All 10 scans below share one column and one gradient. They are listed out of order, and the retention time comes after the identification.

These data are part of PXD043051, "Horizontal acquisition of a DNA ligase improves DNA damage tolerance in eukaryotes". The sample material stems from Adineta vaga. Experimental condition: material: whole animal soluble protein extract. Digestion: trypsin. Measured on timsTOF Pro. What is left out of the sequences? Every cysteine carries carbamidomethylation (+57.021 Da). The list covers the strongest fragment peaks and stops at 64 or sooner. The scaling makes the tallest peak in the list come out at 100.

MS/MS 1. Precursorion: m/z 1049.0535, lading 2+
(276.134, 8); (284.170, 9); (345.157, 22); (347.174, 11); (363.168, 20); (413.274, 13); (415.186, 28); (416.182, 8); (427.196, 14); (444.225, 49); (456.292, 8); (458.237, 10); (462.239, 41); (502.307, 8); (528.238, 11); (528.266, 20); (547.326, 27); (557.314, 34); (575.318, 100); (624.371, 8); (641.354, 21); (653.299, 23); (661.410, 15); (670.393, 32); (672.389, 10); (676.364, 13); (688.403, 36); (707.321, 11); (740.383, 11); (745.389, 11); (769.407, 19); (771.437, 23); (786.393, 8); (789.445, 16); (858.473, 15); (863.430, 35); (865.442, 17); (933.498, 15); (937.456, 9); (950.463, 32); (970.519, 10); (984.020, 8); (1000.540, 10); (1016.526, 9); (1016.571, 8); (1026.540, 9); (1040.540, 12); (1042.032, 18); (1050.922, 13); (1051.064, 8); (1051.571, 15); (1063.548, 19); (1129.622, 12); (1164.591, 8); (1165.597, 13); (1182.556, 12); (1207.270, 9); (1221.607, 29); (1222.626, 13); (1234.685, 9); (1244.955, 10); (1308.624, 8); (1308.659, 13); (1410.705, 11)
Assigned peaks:
  653.299 y5
  863.430 y7
  950.463 y8
  1063.548 y9
  1164.591 y10
  1221.607 y11
  1308.659 y12
  276.134 b2
  363.168 b3
  462.239 b4
  575.318 b5
  688.403 b6
  789.445 b7
  933.498 b9
  1234.685 b12
  345.157 b3-H2O
  444.225 b4-H2O
  557.314 b5-H2O
  670.393 b6-H2O
  771.437 b7-H2O
  858.473 b8-H2O
  1016.526 b10-H2O
  1129.622 b11-H2O
  547.326 a5
  1040.540 precursor-NH3^2
  413.274 int(SVII)
Peptide: FQSVIITSGTLSPIDMYPK (almost certain)
RT (min): 81.6

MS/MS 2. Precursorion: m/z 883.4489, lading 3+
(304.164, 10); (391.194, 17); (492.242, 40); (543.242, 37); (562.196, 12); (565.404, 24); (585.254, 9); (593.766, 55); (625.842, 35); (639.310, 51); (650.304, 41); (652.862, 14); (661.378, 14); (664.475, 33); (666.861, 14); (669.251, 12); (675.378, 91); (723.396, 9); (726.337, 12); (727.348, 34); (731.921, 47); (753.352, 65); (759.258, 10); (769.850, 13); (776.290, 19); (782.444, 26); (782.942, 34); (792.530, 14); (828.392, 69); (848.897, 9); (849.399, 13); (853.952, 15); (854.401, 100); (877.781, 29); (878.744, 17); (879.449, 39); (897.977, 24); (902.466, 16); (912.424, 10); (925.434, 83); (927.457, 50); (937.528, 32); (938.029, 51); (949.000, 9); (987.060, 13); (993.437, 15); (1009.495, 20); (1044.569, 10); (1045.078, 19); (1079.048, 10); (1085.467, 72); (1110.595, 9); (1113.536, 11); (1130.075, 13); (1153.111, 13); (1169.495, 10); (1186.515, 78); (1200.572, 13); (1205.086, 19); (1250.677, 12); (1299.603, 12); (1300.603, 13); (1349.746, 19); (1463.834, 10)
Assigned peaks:
  304.164 y2
  391.194 y3
  492.242 y4
  639.310 y5
  753.352 y6
  854.401 y7
  925.434 y8
  1085.467 y9
  543.242 y9^2
  1186.515 y10
  593.766 y10^2
  1299.603 y11
  650.304 y11^2
  565.404 b5
  664.475 b6
  792.530 b7
  1250.677 b11
  625.842 b11^2
  1349.746 b12
  675.378 b12^2
  731.921 b13^2
  782.444 b14^2
  897.977 b16^2
  1079.048 b19^2
  1169.495 y10-NH3
  585.254 y10-NH3^2
  666.861 b12-NH3^2
  723.396 b13-NH3^2
  853.952 b15-NH3^2
  877.781 precursor-NH3^3
  782.942 b14^2 M+1
  1300.603 y11 M+1
Peptide: KIPLLVQNNDDVITCATNFTSER (almost certain)
Likely co-fragmented peptide: SKPTPEYVFNCQSWVTSCVFSK/3 at m/z 884.42, with y6 727.348, y7 828.392, b8 902.466, y8 927.457, y9 1113.536, y10 1200.572
RT (min): 71.9

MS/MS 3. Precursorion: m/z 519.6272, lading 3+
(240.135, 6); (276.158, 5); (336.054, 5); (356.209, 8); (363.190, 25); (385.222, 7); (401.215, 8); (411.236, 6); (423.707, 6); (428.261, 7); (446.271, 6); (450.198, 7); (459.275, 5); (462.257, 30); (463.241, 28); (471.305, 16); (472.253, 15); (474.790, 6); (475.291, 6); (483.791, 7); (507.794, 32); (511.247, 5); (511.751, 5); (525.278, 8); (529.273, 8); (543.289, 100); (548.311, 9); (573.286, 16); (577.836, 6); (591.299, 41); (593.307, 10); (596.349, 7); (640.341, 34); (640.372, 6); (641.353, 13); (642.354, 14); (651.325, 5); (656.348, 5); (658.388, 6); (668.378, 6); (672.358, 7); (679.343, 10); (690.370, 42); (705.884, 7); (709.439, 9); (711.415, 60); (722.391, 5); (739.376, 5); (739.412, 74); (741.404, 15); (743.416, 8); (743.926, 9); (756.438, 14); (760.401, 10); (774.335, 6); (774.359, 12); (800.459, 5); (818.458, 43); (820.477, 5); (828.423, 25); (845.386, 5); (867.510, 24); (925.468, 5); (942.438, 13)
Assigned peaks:
  276.158 y2
  363.190 y3
  462.257 y4
  591.299 y5
  690.370 y6
  818.458 y7
  459.275 y8^2
  507.794 y9^2
  743.416 y13^2
  428.261 b4
  543.289 b5
  640.341 b6
  739.412 b7
  867.510 b8
  483.791 b9^2
  548.311 b10^2
  641.353 b12^2
  705.884 b13^2
  573.286 y5-H2O
  672.358 y6-H2O
  800.459 y7-H2O
  401.215 y7-NH3^2
  411.236 b4-NH3
  525.278 b5-H2O
  722.391 b7-NH3
  474.790 b9-H2O^2
  711.415 a7
  385.222 int(LRD)
  472.253 int(SLRD)
  475.291 b9-H2O^2 M+1
Peptide: ASLRDPVKVEVSEK (almost certain)
RT (min): 26.4

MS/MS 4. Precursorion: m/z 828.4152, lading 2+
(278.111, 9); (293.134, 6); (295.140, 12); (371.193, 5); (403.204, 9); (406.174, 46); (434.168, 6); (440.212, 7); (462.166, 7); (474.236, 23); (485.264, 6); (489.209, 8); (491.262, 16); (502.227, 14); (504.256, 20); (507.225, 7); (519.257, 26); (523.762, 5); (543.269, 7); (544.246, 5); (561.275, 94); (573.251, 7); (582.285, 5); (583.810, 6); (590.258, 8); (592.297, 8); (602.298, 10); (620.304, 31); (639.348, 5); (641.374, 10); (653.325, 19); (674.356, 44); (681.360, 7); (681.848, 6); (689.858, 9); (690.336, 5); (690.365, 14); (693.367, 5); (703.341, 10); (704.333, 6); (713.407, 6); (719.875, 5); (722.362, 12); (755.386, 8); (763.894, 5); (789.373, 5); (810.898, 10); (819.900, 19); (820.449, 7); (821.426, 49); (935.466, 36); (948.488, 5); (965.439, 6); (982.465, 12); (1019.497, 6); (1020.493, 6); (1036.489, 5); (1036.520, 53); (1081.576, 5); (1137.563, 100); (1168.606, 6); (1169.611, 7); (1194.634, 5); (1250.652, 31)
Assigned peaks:
  403.204 y3
  504.256 y4
  561.275 y5
  674.356 y6
  821.426 y7
  935.466 y8
  1036.520 y9
  1137.563 y10
  1250.652 y11
  689.858 y12^2
  278.111 b3
  406.174 b4
  519.257 b5
  620.304 b6
  982.465 b9
  543.269 y5-H2O
  544.246 y5-NH3
  1019.497 y9-NH3
  502.227 b5-NH3
  602.298 b6-H2O
  703.341 b7-H2O
  704.333 b7-NH3
  965.439 b9-NH3
  491.262 a5
  819.900 precursor-NH3^2
  690.365 y12^2 M+1
  1020.493 y9-NH3 M+1
Peptide: GGYQITTNFLGTNNR (almost certain)
RT (min): 55.3

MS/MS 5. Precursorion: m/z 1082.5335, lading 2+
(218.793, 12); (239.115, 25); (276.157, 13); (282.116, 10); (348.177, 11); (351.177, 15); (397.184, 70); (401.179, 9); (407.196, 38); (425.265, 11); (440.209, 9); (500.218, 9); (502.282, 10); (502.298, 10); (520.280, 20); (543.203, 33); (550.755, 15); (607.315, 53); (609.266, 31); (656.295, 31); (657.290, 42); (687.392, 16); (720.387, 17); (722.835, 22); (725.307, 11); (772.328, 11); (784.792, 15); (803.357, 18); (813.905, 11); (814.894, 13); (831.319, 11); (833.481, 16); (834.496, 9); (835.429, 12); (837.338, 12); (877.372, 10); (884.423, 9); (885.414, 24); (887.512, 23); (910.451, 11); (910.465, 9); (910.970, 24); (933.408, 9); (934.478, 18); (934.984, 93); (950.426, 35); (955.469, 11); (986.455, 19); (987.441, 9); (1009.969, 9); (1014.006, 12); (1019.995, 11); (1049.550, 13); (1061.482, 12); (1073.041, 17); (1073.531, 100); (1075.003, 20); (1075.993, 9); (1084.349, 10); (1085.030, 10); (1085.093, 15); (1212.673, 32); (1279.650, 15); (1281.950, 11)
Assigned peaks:
  276.157 y2
  407.196 y3
  520.280 y4
  607.315 y5
  833.481 y7
  1049.550 y9
  1279.650 y11
  1014.006 y18^2
  239.115 b2
  397.184 b4
  609.266 b6
  772.328 b7
  885.414 b8
  986.455 b9
  722.835 b13^2
  657.290 b12-H2O^2
  1073.531 precursor-H2O^2
Peptide: HTSAPDYLTESELISLMEK (almost certain)
RT (min): 78.1

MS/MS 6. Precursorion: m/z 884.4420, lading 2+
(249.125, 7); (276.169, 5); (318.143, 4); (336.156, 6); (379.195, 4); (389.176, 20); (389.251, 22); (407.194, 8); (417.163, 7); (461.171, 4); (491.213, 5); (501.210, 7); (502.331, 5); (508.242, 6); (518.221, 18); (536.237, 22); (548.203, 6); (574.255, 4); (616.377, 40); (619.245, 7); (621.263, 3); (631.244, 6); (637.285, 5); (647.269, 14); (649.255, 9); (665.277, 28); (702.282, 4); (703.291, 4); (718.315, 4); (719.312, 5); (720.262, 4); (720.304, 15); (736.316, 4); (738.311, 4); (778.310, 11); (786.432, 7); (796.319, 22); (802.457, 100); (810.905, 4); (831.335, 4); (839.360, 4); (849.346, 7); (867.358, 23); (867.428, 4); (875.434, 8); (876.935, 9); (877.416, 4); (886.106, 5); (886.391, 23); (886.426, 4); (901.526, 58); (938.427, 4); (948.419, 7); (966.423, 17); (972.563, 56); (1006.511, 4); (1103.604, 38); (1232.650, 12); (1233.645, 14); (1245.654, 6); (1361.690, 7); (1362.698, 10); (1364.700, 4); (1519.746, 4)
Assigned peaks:
  276.169 y2
  389.251 y3
  502.331 y4
  616.377 y5
  802.457 y6
  901.526 y7
  972.563 y8
  1103.604 y9
  1232.650 y10
  1361.690 y11
  1519.746 y13
  810.905 y14^2
  249.125 b2
  336.156 b3
  407.194 b4
  536.237 b5
  665.277 b6
  796.319 b7
  867.358 b8
  966.423 b9
  318.143 b3-H2O
  518.221 b5-H2O
  647.269 b6-H2O
  778.310 b7-H2O
  849.346 b8-H2O
  948.419 b9-H2O
  379.195 a4
  508.242 a5
  637.285 a6
  839.360 a8
  938.427 a9
  875.434 precursor-H2O^2
  417.163 int(SAEE)
  461.171 int(AEEM)
  1233.645 y10 M+1
  1362.698 y11 M+1
Peptide: FTSAEEMAVWNLLTR (almost certain)
RT (min): 90.0

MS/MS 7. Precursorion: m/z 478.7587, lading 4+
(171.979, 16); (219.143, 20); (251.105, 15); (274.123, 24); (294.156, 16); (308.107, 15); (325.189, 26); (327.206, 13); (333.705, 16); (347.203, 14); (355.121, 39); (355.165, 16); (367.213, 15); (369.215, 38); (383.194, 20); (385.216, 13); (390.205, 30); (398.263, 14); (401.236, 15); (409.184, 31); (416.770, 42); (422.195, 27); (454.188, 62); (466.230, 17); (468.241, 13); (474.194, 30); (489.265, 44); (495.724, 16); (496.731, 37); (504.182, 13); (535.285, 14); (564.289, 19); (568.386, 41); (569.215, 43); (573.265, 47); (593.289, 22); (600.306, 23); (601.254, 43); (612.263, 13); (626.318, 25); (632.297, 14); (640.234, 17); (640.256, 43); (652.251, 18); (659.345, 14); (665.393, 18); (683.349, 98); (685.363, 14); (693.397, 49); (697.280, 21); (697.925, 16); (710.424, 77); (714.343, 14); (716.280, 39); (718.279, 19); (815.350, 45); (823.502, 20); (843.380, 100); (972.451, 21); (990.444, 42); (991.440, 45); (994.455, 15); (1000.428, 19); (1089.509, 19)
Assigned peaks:
  390.205 y4
  489.265 y5
  626.318 y6
  683.349 y7
  843.380 y8
  422.195 y8^2
  990.444 y9
  495.724 y9^2
  1089.509 y10
  710.424 b6
  823.502 b7
  972.451 y9-H2O
  593.289 y11-NH3^2
  369.215 b3-NH3
  693.397 b6-NH3
  347.203 b6-NH3^2
  294.156 int(GHV)
  325.189 int(PLN)
  355.121 int(CGH)
  409.184 int(GHVD)
  454.188 int(CGHV)
  991.440 y9 M+1
Peptide: KKEPLNIVFCGHVDAGK (almost certain)
RT (min): 36.9

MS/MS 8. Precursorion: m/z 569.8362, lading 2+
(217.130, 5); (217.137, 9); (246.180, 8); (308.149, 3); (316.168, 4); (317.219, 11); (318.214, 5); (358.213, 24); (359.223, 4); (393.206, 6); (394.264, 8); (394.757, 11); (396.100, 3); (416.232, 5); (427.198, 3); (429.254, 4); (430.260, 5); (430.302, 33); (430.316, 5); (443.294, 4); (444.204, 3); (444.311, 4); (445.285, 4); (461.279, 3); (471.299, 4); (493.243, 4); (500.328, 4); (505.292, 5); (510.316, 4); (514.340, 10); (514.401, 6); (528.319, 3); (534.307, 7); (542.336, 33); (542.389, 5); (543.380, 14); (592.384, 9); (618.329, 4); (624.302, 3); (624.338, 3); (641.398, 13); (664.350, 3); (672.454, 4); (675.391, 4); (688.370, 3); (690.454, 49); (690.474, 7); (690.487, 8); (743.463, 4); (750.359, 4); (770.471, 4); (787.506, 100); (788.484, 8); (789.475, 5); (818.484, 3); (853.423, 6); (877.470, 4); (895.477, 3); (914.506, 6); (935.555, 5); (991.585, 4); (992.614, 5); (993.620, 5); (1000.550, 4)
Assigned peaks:
  246.180 y2
  317.219 y3
  430.302 y4
  543.380 y5
  690.454 y6
  787.506 y7
  394.264 y7^2
  991.585 y9
  770.471 y7-NH3
  358.213 int(PFI)
  471.299 int(PFII)
  542.336 int(PFIIA)
  641.398 int(PFIIAV)
Peptide: FGFPFIIAVK (almost certain)
RT (min): 87.7

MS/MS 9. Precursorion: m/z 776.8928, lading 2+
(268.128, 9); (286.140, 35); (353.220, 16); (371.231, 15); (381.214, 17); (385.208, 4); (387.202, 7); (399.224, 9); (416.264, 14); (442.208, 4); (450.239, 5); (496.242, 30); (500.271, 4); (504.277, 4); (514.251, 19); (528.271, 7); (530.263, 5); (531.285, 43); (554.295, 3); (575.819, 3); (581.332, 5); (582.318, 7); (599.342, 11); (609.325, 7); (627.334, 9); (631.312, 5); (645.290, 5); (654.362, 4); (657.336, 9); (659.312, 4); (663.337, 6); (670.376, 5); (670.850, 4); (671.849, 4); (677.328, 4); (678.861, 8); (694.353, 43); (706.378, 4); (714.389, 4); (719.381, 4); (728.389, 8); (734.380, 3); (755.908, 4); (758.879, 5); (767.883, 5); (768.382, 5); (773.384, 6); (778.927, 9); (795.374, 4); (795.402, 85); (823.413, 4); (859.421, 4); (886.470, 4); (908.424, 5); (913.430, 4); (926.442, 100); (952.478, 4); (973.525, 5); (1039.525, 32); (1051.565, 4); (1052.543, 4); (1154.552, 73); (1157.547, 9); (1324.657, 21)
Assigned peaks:
  416.264 y3
  531.285 y4
  694.353 y5
  795.402 y6
  926.442 y7
  1039.525 y8
  1154.552 y9
  1324.657 y11
  286.140 b3
  399.224 b4
  514.251 b5
  627.334 b6
  859.421 b8
  677.328 y5-NH3
  908.424 y7-H2O
  268.128 b3-H2O
  381.214 b4-H2O
  496.242 b5-H2O
  609.325 b6-H2O
  371.231 a4
  599.342 a6
  767.883 precursor-H2O^2
  768.382 precursor-NH3^2
  385.208 int(VGID)
Peptide: EVGIDIMTYDQLR (almost certain)
RT (min): 72.6

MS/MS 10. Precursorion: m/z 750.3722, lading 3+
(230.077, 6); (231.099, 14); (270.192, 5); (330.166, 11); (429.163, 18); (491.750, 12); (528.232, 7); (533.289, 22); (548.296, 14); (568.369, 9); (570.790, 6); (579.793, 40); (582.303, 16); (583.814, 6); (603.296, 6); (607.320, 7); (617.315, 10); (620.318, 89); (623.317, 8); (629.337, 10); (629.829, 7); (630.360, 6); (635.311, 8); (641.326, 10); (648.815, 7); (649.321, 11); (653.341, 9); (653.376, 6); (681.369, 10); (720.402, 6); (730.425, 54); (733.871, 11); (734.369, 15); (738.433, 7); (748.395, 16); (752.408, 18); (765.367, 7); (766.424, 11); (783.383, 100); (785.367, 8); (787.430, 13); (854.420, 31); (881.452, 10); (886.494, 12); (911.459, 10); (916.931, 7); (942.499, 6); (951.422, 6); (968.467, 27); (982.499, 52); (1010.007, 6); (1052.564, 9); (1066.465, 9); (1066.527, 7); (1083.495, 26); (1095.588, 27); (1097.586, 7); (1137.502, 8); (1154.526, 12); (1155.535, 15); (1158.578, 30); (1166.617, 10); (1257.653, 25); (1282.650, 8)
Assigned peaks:
  533.289 y4
  620.318 y5
  783.383 y6
  854.420 y7
  968.467 y8
  1083.495 y9
  1154.526 y10
  1010.007 y18^2
  231.099 b2
  330.166 b3
  635.311 b6
  748.395 b7
  911.459 b8
  982.499 b9
  491.750 b9^2
  1095.588 b10
  548.296 b10^2
  1166.617 b11
  583.814 b11^2
  641.326 b12^2
  733.871 b14^2
  270.192 y2-H2O
  603.296 y5-NH3
  765.367 y6-H2O
  951.422 y8-NH3
  1066.465 y9-NH3
  1137.502 y10-NH3
  617.315 b6-H2O
  607.320 a6
  720.402 a7
  230.077 int(DN)
  582.303 int(PHLYA)
  734.369 b14^2 M+1
  1155.535 y10 M+1
Peptide: TEVAPHLYAIADNAYSNMLR (almost certain)
RT (min): 72.5